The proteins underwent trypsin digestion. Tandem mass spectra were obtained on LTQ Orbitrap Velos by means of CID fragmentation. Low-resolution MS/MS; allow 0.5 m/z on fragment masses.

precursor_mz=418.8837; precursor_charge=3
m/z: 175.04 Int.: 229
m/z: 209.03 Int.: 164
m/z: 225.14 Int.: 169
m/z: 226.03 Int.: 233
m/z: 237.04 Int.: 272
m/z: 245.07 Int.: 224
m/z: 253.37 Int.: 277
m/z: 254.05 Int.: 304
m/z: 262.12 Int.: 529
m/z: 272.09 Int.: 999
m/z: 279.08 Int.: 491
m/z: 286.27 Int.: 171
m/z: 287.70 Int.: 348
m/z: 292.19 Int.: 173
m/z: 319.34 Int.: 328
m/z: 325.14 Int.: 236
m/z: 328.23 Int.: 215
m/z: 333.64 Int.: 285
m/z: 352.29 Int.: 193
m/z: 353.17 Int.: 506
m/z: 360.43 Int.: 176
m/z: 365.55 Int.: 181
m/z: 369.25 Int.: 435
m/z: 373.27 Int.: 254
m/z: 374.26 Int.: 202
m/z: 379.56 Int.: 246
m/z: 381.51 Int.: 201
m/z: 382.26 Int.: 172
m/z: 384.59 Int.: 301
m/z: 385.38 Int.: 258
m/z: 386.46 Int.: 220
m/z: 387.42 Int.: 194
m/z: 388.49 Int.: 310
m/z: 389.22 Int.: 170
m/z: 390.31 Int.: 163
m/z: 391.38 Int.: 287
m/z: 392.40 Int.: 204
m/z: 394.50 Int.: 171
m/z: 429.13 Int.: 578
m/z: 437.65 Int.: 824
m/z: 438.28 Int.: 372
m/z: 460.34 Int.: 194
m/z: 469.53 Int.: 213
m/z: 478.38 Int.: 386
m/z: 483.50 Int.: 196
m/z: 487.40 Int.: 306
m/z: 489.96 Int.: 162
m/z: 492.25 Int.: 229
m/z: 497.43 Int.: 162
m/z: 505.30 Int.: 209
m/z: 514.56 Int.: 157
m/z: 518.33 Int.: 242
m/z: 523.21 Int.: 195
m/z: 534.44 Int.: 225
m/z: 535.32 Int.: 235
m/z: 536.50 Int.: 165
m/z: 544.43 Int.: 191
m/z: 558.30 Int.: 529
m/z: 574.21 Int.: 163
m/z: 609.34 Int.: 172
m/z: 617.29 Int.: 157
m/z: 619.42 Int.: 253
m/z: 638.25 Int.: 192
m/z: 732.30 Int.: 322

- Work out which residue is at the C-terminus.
  R (arginine).

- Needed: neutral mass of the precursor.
  The neutral mass is 1253.629 Da, from (m/z − 1.00728) × 3.

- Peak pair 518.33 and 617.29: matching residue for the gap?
  gap=98.96; residue=valine (V); residue mass=99.07

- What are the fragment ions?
  y1 175.04; y2 272.09; y4 523.21; y5 638.25; y6^2 369.25; y7^2 437.65; y8^2 487.40; b5 518.33; b6 617.29; b7 732.30; b9^2 492.25; y4-H2O 505.30; a3 254.05

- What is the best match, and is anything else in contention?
  (pyro)-QGLVHVDNHPR
Estimated probability: 98%